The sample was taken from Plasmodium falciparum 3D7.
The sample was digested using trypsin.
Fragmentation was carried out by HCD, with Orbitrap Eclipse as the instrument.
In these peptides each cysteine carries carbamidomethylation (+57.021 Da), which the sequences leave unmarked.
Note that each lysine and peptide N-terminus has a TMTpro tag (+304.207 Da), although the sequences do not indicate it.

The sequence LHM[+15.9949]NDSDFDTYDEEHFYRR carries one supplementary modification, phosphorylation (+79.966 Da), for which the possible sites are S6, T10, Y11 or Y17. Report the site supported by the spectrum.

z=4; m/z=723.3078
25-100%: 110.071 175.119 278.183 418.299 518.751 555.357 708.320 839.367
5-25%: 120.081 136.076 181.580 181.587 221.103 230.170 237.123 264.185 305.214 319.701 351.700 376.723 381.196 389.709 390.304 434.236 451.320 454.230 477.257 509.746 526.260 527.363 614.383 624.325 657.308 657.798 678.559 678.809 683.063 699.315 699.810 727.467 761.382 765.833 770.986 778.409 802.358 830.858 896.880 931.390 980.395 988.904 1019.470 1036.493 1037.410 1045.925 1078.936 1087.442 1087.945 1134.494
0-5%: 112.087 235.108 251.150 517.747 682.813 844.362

Site assignment: S6 (LHM[+15.9949]NDS[+79.9663]DFDTYDEEHFYRR). Ion(s) y(10)²⁺ at 708.320, y(11)²⁺ at 765.833 and y(12)²⁺ at 839.367: match for S6, no match for T10. What is seen for y(10)²⁺ at 708.320, y(11)²⁺ at 765.833 and y(12)²⁺ at 839.367 fits S6 and does not fit Y11. Ion(s) y(7)²⁺ at 518.751, y(10)²⁺ at 708.320 and y(12)²⁺ at 839.367: match for S6, no match for Y17.

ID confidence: 99%
Fragment matches: 418.299: b(1), 110.071: immonium H, 708.320: y(10)²⁺, 278.183: b(2)²⁺, 518.751: y(7)²⁺, 175.119: y(1), 555.357: b(2), 839.367: y(12)²⁺, 390.304: a(1), 389.709: y(5)²⁺, 305.214: intact tag, 136.076: immonium Y, 454.230: y(6)²⁺, 765.833: y(11)²⁺, 988.904: y(15)-H3PO4²⁺, 527.363: a(2), 1045.925: y(16)-H3PO4²⁺, 931.390: y(14)-H3PO4²⁺, 761.382: y(5)-NH3, 120.081: immonium F, 657.798: y(9)²⁺, 624.325: y(4)-NH3, 699.810: y(10)-NH3²⁺, 896.880: y(13)²⁺, 351.700: b(3)²⁺, 509.746: y(7)-H2O²⁺, 1019.470: y(7)-NH3, 778.409: y(5), 477.257: y(3)-NH3, 699.315: y(10)-H2O²⁺, 381.196: y(5)-NH3²⁺, 1134.494: y(8)-NH3, 1036.493: y(7), 830.858: y(12)-NH3²⁺, 112.087: immonium R-NH3